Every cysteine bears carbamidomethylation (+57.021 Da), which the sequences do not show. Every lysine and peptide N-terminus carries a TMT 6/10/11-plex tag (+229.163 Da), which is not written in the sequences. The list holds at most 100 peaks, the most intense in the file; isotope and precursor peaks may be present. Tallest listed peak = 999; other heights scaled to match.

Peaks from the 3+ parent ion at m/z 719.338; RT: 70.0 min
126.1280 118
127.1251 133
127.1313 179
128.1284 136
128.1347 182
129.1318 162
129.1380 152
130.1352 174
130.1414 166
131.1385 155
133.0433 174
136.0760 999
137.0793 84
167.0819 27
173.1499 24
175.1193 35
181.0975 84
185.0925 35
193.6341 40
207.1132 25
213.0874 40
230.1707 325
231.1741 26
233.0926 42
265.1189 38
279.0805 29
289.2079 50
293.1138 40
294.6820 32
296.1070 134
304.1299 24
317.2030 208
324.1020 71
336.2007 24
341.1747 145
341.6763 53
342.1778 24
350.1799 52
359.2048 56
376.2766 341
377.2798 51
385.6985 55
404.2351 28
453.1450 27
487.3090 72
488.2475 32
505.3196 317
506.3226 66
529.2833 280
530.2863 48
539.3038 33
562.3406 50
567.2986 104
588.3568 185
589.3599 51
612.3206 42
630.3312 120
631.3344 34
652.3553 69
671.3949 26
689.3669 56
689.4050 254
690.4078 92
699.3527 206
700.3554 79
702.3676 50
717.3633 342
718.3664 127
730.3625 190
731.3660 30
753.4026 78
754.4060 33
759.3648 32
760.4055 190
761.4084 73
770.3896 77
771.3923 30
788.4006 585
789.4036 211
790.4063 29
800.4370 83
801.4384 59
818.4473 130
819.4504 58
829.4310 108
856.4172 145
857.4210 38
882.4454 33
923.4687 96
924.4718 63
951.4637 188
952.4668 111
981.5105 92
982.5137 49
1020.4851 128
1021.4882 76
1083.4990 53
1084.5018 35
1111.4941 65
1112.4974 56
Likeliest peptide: SPDTSAYCYETM[+15.9949]EK, 0.99
Monoisotopic mass: 2154.9855 Da | Explained intensity: 82% | Bonds covered: 12 of 13 | Protein match: Microtubule-associated protein 1B (Map1b, P14873) | Position in protein: 2030-2043 | Species: Mus musculus | Measured neutral mass: 2154.992 Da
Assigned peaks:
tag reporter: 126.1280
tag reporter: 127.1251
tag reporter: 127.1313
tag reporter: 128.1284
tag reporter: 128.1347
tag reporter: 129.1318
tag reporter: 129.1380
tag reporter: 130.1352
tag reporter: 130.1414
tag reporter: 131.1385
C(cam) immonium: 133.0433
Y immonium: 136.0760
Y immonium isotope: 137.0793
PD-CO internal: 185.0925
PD internal: 213.0874
intact tag: 230.1707
intact tag isotope: 231.1741
YE-CO internal: 265.1189
a1: 289.2079
YE internal: 293.1138
YC-CO internal: 296.1070
b1: 317.2030
YC internal: 324.1020
y1: 376.2766
y1 isotope: 377.2798
CYE internal: 453.1450
y2-H2O: 487.3090
y2: 505.3196
y2 isotope: 506.3226
b3: 529.2833
b3 isotope: 530.2863
y3-CH4SO: 588.3568
y3-CH4SO isotope: 589.3599
b4-H2O: 612.3206
b4: 630.3312
b4 isotope: 631.3344
y3: 652.3553
a5: 689.3669
y4-CH4SO: 689.4050
y4-CH4SO isotope: 690.4078
b5-H2O: 699.3527
b5-H2O isotope: 700.3554
b5: 717.3633
b5 isotope: 718.3664
y4: 753.4026
y4 isotope: 754.4060
a6: 760.4055
a6 isotope: 761.4084
b6-H2O: 770.3896
b6-H2O isotope: 771.3923
b6: 788.4006
b6 isotope: 789.4036
b6 2nd isotope: 790.4063
y5-CH4SO: 818.4473
y5-CH4SO isotope: 819.4504
y5: 882.4454
a7: 923.4687
a7 isotope: 924.4718
b7: 951.4637
b7 isotope: 952.4668
y6-CH4SO: 981.5105
y6-CH4SO isotope: 982.5137
a8: 1083.4990
a8 isotope: 1084.5018
b8: 1111.4941
b8 isotope: 1112.4974

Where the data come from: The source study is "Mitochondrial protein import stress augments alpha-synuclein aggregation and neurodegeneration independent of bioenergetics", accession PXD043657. The sample comes from Mus musculus. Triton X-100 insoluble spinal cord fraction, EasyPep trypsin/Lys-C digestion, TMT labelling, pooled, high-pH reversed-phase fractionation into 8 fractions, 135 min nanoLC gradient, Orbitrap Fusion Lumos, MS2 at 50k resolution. Sample conditions: material: spinal cord, Triton X-100 insoluble fraction; extract: 0.5% Triton X-100 insoluble fraction. Proteins were digested with trypsin. Source instrument: Orbitrap Fusion Lumos.